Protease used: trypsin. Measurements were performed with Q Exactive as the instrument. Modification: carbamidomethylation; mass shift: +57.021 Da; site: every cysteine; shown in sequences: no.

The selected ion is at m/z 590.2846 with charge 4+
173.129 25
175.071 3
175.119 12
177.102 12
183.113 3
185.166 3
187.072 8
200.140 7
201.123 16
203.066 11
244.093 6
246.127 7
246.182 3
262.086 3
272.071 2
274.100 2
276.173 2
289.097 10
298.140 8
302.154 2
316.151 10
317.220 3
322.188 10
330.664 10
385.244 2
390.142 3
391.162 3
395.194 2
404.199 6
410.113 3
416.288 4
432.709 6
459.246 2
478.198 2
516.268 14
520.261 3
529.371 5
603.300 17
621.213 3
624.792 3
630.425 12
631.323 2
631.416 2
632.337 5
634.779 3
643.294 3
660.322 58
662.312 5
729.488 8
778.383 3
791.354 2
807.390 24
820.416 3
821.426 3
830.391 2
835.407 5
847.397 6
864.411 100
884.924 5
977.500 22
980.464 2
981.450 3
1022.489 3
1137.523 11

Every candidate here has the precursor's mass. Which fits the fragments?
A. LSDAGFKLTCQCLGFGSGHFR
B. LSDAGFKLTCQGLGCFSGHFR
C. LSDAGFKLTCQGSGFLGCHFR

A fits best. Matched b and y ion counts: 16 for A, 9 for B and 7 for C.

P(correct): 0.99
Matched peaks:
m/z 173.129: a2
m/z 175.071: internal-SD-CO
m/z 175.119: y1
m/z 183.113: b2-H2O
m/z 187.072: internal-DA
m/z 201.123: b2
m/z 203.066: internal-SD
m/z 244.093: internal-DAG
m/z 262.086: internal-TC
m/z 276.173: internal-FK
m/z 289.097: internal-CQ
m/z 298.140: b3-H2O
m/z 302.154: y5 2+
m/z 316.151: b3
m/z 322.188: y2
m/z 330.664: y6 2+
m/z 390.142: internal-TCQ
m/z 391.162: internal-DAGF
m/z 395.194: y7-H2O 2+
m/z 404.199: y7 2+
m/z 432.709: y8 2+
m/z 459.246: y3
m/z 516.268: y4
m/z 603.300: y5
m/z 643.294: y6-NH3
m/z 660.322: y6
m/z 807.390: y7
m/z 864.411: y8
m/z 977.500: y9
m/z 1137.523: y10